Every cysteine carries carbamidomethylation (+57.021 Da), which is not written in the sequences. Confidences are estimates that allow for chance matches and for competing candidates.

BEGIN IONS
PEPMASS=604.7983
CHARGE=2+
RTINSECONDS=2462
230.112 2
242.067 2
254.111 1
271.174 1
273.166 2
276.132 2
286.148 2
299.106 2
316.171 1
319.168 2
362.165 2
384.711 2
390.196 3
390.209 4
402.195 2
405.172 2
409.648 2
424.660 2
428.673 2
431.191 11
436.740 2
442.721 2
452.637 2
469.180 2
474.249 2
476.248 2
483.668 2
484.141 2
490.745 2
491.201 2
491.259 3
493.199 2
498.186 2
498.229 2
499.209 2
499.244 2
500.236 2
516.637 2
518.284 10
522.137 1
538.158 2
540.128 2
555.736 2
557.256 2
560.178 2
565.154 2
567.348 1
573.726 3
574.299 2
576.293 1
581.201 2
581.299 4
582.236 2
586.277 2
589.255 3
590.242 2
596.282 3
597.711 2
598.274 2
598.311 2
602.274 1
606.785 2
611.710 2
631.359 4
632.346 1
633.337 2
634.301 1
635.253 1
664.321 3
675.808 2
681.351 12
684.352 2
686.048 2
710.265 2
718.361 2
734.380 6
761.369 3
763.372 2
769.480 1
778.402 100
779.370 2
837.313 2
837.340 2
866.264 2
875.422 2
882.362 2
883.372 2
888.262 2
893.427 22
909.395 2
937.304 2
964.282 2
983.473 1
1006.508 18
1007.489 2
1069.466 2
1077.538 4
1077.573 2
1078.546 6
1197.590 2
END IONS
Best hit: MALDPYTELR
Estimated probability: 0.99
Also possible: none close
Modified residues: none
Molecular formula: C53H85N13O17S
Cleavages seen: 6 of 9
Order not shown by the fragments: T7-R10
Annotation: 518.284: y4, 681.351: y5, 778.402: y6, 893.427: y7, 1006.508: y8, 1077.538: y9, 431.191: b4, 271.174: y2-NH3, 664.321: y5-NH3, 761.369: y6-NH3, 875.422: y7-H2O, 596.282: precursor-NH3++, 362.165: int. PYT

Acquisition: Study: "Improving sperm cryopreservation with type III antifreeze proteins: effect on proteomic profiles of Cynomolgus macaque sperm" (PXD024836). Conditions of this sample: organism: Macaca fascicularis; material: sperm. The digest was prepared with trypsin. Tandem mass spectra were obtained on timsTOF Pro.